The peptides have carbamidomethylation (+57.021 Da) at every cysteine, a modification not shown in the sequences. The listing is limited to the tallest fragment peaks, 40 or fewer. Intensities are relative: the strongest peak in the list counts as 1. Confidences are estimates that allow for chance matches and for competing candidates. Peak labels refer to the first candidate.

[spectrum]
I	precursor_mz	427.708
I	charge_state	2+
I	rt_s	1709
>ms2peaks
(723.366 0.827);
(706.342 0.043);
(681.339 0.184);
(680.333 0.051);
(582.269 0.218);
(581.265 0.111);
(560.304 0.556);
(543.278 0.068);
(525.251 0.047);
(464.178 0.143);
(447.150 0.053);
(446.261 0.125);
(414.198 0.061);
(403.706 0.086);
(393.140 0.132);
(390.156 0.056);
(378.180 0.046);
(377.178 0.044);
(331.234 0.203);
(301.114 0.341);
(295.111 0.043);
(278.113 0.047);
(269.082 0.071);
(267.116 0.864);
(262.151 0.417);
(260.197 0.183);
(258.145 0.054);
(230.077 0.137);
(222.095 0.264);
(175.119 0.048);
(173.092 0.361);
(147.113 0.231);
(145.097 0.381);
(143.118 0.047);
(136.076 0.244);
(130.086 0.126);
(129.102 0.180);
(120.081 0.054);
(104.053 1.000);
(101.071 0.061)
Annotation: {"147.113": "y1", "260.197": "y2", "331.234": "y3", "446.261": "y4", "560.304": "y5", "723.366": "y6", "295.111": "b2", "129.102": "y1-H2O", "130.086": "y1-NH3", "543.278": "y5-NH3", "706.342": "y6-NH3", "267.116": "a2", "230.077": "int ND", "278.113": "int YN", "301.114": "int NDA", "393.140": "int YND", "414.198": "int NDAL", "464.178": "int YNDA", "104.053": "imm M", "136.076": "imm Y"}
Possible peptides:
  MYNDALK (secure, 99%)
PTMs: none
Molecular formula: C37H59N9O12S
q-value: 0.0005
Order not fixed by the main ion series: none

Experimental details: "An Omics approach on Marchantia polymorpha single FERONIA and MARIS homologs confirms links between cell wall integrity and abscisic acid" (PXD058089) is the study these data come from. The sample originates from Marchantia polymorpha. Recorded for this sample: run type: fraction series; material: thallus with rhizoids; pooled conditions: Tak-1, Tak-2, Mpfer-1, Mpmri-1; extract: strong cation exchange fractionation; fraction: SCX fraction 5. Peptides were produced with trypsin as the protease. Tandem mass spectra were obtained on Q Exactive Plus by means of HCD fragmentation.